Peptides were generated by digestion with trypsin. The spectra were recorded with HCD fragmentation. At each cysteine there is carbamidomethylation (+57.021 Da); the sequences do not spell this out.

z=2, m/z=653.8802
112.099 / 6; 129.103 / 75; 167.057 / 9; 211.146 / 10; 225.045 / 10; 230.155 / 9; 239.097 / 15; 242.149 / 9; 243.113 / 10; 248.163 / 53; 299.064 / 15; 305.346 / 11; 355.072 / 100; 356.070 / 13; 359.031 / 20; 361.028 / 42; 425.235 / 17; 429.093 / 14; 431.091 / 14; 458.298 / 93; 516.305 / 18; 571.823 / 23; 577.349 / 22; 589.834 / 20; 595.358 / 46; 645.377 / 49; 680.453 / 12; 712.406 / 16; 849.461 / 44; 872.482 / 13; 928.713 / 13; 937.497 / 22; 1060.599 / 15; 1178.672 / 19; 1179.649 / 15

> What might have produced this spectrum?
KLQNIDHPLTK
Assignment confidence: confident

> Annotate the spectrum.
y1-H2O (129.103), internal PL (211.146), y2-H2O (230.155), y2 (248.163), b7^2+ (425.235), y4 (458.298), b10-H2O^2+ (571.823), y5-H2O (577.349), y10^2+ (589.834), y5 (595.358), parent-NH3^2+ (645.377), b6 (712.406), b7 (849.461), y8 (937.497), y10 (1178.672)